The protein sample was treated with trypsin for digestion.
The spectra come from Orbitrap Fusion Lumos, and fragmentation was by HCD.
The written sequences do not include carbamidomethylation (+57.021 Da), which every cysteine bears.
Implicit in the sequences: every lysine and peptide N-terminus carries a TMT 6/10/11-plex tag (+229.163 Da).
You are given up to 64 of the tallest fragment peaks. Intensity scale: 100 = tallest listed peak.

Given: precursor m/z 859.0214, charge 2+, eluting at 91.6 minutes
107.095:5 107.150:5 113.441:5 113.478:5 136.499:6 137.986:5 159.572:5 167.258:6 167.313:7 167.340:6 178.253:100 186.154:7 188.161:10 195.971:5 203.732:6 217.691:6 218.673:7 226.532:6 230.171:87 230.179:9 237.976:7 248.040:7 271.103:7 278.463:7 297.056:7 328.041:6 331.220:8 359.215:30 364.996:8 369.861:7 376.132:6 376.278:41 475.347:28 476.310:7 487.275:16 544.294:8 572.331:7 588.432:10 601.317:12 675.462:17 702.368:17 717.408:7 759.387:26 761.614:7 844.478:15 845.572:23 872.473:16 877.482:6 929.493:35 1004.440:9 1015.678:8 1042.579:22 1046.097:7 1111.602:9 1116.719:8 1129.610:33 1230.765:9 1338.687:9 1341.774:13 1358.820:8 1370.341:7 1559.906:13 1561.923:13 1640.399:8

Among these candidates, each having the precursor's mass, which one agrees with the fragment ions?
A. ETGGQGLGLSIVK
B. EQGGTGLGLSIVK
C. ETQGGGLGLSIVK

B, EQGGTGLGLSIVK.

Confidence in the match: very strong, 99%
What each peak is:
m/z 230.171: whole tag
m/z 331.220: a1
m/z 359.215: b1
m/z 376.278: y1
m/z 475.347: y2
m/z 487.275: b2
m/z 544.294: b3
m/z 588.432: y3
m/z 601.317: b4
m/z 675.462: y4
m/z 702.368: b5
m/z 759.387: b6
m/z 844.478: a7
m/z 845.572: y6
m/z 872.473: b7
m/z 929.493: b8
m/z 1015.678: y8
m/z 1042.579: b9
m/z 1111.602: b10-H2O
m/z 1116.719: y9
m/z 1129.610: b10
m/z 1230.765: y11
m/z 1341.774: b12
m/z 1358.820: y12